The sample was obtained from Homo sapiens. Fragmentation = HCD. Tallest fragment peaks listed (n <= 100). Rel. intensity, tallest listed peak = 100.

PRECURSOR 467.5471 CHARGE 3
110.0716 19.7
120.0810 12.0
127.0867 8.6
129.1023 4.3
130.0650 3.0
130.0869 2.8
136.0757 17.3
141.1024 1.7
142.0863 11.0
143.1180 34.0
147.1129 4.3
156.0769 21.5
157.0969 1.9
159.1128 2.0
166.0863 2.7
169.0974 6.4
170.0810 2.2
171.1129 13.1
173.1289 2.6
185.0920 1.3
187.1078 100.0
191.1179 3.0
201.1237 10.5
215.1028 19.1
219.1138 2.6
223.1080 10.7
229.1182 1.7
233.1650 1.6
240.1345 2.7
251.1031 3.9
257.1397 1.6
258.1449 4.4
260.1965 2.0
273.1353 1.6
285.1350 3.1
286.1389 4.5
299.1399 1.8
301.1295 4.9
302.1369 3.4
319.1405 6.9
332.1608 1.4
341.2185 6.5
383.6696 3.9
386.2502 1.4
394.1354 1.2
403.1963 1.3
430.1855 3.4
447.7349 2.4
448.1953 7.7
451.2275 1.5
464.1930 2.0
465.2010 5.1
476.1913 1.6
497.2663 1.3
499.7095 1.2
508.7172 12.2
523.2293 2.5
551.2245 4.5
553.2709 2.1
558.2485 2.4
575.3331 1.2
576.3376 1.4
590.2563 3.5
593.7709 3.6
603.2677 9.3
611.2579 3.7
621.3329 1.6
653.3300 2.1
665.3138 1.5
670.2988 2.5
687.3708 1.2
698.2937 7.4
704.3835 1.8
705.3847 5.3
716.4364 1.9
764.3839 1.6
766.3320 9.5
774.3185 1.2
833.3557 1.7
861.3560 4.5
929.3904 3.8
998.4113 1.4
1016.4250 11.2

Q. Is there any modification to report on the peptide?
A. None to report.

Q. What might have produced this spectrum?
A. DVAVSYYHFYH
Match confidence: almost certain

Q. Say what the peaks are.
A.
110.0716 → Imm-H
120.0810 → Imm-F
136.0757 → Imm-Y
143.1180 → internal-VA-28
156.0769 → y1
171.1129 → internal-VA
187.1078 → a2
215.1028 → b2
223.1080 → internal-SY-28
251.1031 → internal-SY
257.1397 → internal-HF-28
258.1449 → a3
285.1350 → internal-HF
286.1389 → b3
301.1295 → y2-18
302.1369 → y4^2
319.1405 → y2
383.6696 → y5^2
448.1953 → y3-18
464.1930 → internal-YYH
465.2010 → y6^2
499.7095 → y7-18^2
508.7172 → y7^2
551.2245 → internal-SYYH
558.2485 → y8^2
593.7709 → y9^2
603.2677 → y4
611.2579 → internal-YYHF
766.3320 → y5
929.3904 → y6
998.4113 → y7-18
1016.4250 → y7

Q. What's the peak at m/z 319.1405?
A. The peak at m/z 319.1405 is assigned to y2, which represents the last 2 residues (YH), charge 1+.

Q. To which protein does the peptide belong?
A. Sulfotransferase 1A1 (SULT1A1, P50225), residues 134 to 144 (shared; other genes: 1).